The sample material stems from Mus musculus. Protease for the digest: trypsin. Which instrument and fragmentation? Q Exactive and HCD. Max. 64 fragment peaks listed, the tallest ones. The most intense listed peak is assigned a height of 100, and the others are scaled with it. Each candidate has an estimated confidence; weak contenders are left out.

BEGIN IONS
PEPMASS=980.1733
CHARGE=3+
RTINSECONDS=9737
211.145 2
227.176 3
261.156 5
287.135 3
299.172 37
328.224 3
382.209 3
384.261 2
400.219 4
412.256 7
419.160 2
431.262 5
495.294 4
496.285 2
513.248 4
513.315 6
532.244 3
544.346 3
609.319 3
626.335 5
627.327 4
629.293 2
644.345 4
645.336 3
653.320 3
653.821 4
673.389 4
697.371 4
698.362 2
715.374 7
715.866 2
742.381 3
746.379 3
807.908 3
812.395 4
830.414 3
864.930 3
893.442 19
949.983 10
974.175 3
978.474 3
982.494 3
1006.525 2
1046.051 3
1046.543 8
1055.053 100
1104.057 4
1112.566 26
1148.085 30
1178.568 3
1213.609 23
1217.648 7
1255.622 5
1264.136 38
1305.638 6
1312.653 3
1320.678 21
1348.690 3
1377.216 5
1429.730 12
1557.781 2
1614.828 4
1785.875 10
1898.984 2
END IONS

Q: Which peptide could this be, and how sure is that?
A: GQILTMAN(+0.98)PIIGNGGAPDTTARDELGLNK (prob. 0.99)

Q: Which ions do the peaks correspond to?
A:
internal-PI: 211.15
internal-IL: 227.18
y2: 261.16
b3: 299.17
internal-ILT: 328.22
a4: 384.26
b4: 412.26
internal-TMAN(+0.98): 419.16
y4: 431.26
b5-H2O: 495.29
y5: 544.35
b6-H2O: 626.34
b6: 644.35
y6: 673.39
b7-H2O: 697.37
b7-NH3: 698.36
y14-NH3++: 742.38
y16++: 807.91
b8-H2O: 812.40
b8: 830.41
y17++: 864.93
y18++: 893.44
y19++: 949.98
precursor-H2O+++: 974.18
y20++: 1006.53
y21-H2O++: 1046.05
y21-NH3++: 1046.54
y21++: 1055.05
y22-NH3++: 1104.06
y22++: 1112.57
y23++: 1148.09
y24++: 1213.61
y11: 1217.65
y25-NH3++: 1255.62
y25++: 1264.14
y26++: 1320.68
y27++: 1377.22
y13: 1429.73
y15: 1557.78
y18: 1785.88

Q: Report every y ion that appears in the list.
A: y2, y4, y5, y6, y11, y13, y15, y16, y17, y18, y19, y20, y21, y22, y23, y24, y25, y26 and y27.

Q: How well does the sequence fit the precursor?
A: +3.9 ppm, based on a calculated m/z of 980.1695.

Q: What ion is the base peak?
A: m/z 1055.053 = y21++; the last 21 residues (PIIGNGGAPDTTARDELGLNK), charge 2+.

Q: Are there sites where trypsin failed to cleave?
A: After R22; 1 in total.